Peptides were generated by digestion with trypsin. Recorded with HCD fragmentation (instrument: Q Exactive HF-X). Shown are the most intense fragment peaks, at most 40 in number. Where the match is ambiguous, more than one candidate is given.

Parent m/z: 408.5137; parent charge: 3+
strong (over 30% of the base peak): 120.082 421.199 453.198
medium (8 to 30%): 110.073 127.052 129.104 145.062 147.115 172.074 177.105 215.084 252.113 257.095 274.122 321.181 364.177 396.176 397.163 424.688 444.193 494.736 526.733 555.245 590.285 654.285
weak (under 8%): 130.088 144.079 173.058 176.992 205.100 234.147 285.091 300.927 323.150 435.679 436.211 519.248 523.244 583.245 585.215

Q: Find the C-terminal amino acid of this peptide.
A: Lysine [K].

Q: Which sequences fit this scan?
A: NGFGGHAM(ox)DSSK
Assignment confidence: 0.99

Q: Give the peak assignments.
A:
453.198  y9²⁺
120.082  immonium F
421.199  y9-CH4SO²⁺
396.176  y7²⁺
321.181  y3
129.104  y1-H2O
654.285  y6
177.105  internal GF-CO
555.245  y11²⁺
147.115  y1
110.073  immonium H
526.733  y10²⁺
252.113  internal GGH
424.688  y8²⁺
590.285  y6-CH4SO
364.177  y7-CH4SO²⁺
494.736  y10-CH4SO²⁺
444.193  y9-H2O²⁺
172.074  b2
130.088  y1-NH3
523.244  y11-CH4SO²⁺
234.147  y2
144.079  a2
323.150  internal GGHA
583.245  y5
436.211  y4
519.248  y5-CH4SO
205.100  internal GF

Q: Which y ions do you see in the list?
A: y1, y2, y3, y4, y5, y6, y7, y8, y9, y10 and y11.

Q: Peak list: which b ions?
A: b2.